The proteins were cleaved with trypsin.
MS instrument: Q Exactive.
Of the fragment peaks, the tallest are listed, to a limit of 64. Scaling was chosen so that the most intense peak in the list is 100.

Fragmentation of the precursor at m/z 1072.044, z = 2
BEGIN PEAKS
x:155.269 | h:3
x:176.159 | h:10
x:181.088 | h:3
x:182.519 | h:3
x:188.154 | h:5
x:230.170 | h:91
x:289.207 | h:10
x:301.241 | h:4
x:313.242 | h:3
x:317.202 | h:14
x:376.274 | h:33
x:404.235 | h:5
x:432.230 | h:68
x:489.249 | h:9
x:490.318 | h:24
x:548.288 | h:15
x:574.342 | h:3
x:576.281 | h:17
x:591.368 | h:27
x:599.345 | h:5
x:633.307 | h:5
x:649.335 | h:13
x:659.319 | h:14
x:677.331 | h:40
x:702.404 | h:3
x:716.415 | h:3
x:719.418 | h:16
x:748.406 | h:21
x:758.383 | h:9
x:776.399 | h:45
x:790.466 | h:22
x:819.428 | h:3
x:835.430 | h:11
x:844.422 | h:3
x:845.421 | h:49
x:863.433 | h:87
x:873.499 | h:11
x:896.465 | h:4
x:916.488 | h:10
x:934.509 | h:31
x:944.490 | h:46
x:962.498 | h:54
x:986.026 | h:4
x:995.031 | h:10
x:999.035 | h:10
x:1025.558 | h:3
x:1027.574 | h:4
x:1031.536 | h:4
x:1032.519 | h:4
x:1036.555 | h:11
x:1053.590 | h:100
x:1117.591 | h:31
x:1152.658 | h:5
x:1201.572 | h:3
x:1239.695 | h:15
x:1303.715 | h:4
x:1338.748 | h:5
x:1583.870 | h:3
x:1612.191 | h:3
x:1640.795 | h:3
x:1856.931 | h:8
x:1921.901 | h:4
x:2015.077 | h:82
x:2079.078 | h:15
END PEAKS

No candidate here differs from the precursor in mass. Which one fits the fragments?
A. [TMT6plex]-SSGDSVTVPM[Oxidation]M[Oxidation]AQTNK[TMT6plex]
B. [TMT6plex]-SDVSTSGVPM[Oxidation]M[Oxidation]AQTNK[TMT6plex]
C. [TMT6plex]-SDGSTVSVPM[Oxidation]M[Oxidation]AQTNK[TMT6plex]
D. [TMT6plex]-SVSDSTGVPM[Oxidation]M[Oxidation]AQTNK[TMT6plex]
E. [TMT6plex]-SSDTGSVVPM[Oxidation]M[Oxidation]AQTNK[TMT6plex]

C ([TMT6plex]-SDGSTVSVPM[Oxidation]M[Oxidation]AQTNK[TMT6plex]). A count of matched b and y ions gives 10 for A, 9 for B, 13 for C, 9 for D and 10 for E.

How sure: high
Fragment ions: whole tag = 230.170; b7 = 863.433; b2 = 432.230; b8 = 962.498; b7-H2O = 845.421; b8-H2O = 944.490; b6 = 776.399; b5 = 677.331; y1 = 376.274; a8 = 934.509; y8-CH4SO = 1117.591; y3 = 591.368; y2 = 490.318; y5 = 790.466; a6 = 748.406; b4 = 576.281; y4 = 719.418; a4 = 548.288; b5-H2O = 659.319; b1 = 317.202; a5 = 649.335; y6-CH4SO = 873.499; a7 = 835.430; a1 = 289.207; b3 = 489.249; b6-H2O = 758.383; a2 = 404.235; y4-NH3 = 702.404; y3-NH3 = 574.342